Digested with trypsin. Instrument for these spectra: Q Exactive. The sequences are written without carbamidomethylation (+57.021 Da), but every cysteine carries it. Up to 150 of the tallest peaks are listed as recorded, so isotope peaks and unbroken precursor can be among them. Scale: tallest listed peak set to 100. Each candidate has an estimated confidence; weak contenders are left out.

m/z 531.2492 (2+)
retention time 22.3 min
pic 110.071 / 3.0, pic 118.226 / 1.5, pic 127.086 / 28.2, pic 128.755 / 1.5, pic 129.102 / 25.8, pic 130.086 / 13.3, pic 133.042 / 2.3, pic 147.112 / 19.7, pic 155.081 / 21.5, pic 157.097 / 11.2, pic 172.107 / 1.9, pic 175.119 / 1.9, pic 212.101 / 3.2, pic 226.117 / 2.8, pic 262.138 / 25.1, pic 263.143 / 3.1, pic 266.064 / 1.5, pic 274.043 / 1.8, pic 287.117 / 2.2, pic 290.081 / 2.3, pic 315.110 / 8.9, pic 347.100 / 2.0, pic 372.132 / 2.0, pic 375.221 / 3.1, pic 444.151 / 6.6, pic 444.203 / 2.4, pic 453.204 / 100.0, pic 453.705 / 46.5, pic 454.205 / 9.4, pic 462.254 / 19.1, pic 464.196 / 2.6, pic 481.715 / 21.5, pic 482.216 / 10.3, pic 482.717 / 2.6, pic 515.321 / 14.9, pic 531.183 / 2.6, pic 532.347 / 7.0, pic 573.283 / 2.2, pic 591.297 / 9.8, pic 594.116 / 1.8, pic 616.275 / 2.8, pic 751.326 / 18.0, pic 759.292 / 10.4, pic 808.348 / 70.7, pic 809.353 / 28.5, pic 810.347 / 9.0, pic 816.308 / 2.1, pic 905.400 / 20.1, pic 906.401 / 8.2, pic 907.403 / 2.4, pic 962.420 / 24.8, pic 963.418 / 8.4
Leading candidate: VGPGCESLDK - 0.99
Modifications: only the fixed ones
Calculated mass: 1060.4859 Da
Share of listed intensity explained: 89%
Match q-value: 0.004
From protein: Alpha-glucosidase (R4WDP5)
Position in protein: 326-335
Protein's organism: Riptortus pedestris
Precursor neutral mass: 1060.484 Da
Order not fixed by the main ion series: none
Peak assignments: 127.086 [internal GP-CO]; 129.102 [a2]; 130.086 [y1-NH3]; 133.042 [imm. C(cam)]; 147.112 [y1]; 155.081 [internal GP]; 157.097 [b2]; 212.101 [internal GPG]; 262.138 [y2]; 263.143 [y2 isotope]; 290.081 [internal CE]; 315.110 [internal PGC]; 347.100 [internal GCE]; 372.132 [internal GPGC]; 375.221 [y3]; 444.151 [internal PGCE]; 444.203 [y8-H2O++]; 453.204 [y8++]; 453.705 [y8++ isotope]; 454.205 [y8++ 2nd isotope]; 462.254 [y4]; 481.715 [y9++]; 482.216 [y9++ isotope]; 482.717 [y9++ 2nd isotope]; 531.183 [internal PGCES]; 573.283 [y5-H2O]; 591.297 [y5]; 751.326 [y6]; 808.348 [y7]; 809.353 [y7 isotope]; 905.400 [y8]; 906.401 [y8 isotope]; 907.403 [y8 2nd isotope]; 962.420 [y9]; 963.418 [y9 isotope]